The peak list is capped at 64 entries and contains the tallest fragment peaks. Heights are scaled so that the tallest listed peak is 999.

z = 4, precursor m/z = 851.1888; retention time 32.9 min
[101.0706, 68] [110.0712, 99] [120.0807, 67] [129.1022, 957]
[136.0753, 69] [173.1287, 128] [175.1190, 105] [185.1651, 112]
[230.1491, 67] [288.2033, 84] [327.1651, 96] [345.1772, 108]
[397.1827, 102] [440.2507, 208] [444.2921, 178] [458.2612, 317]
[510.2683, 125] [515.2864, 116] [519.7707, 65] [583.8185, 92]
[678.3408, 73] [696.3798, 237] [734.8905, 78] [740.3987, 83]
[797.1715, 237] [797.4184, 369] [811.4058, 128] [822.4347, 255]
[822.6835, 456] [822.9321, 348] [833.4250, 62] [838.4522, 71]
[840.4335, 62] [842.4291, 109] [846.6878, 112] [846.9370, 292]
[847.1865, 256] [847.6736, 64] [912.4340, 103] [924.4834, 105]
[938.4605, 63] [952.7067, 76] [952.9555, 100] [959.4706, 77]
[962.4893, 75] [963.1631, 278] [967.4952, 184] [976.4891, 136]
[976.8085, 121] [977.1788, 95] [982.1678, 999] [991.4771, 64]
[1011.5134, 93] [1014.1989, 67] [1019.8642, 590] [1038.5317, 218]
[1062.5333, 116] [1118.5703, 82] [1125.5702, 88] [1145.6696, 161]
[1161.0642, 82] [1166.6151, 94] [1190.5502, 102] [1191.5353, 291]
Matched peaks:
175.12,y(1)
288.20,y(2)
444.29,y(4)
696.38,y(6)
811.41,y(7)
924.48,y(8)
1038.53,y(9)
519.77,y(9)++
1166.62,y(10)
583.82,y(10)++
740.40,y(13)++
967.50,y(18)++
963.16,y(26)+++
982.17,y(27)+++
1019.86,y(28)+++
797.17,y(29)++++
822.43,y(30)++++
345.18,b(3)
458.26,b(4)
515.29,b(5)
678.34,b(12)++
734.89,b(13)++
840.43,b(15)++
1118.57,b(21)++
327.17,b(3)-H2O
440.25,b(4)-H2O
846.69,parent-H2O++++
846.94,parent-NH3++++
230.15,int TK
110.07,Imm-H
797.42,y(29)++++ 13C
822.68,y(30)++++ 13C
822.93,y(30)++++ 13C2
847.19,parent-NH3++++ 13C
Sequence: DTKLGPEEITRDIPNAGDEALKNLDHDGVIR, 0.99
Elemental formula: C144H237N43O52; Monoisotopic mass: 3400.7223 Da; Mass error: +1.1 ppm; Intensity explained: 65%; Protein match: DNA-directed RNA polymerase subunit beta (rpoB, B2UQY2); Species: Akkermansia muciniphila; Order taken from the database: P6-D12, P14-N15, A16-D18, E19-L21, H26-D27, G28-V29

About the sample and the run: In terms of species, the sample is from Akkermansia muciniphila ATCC BAA-835. Sample details: strain: MucT (ATCC BAA-835); material: cells; medium: basal medium; treatment: vehicle control; time: 21 h. Digestion was done with trypsin. Fragmentation was carried out by HCD, with Orbitrap Exploris 480 as the instrument.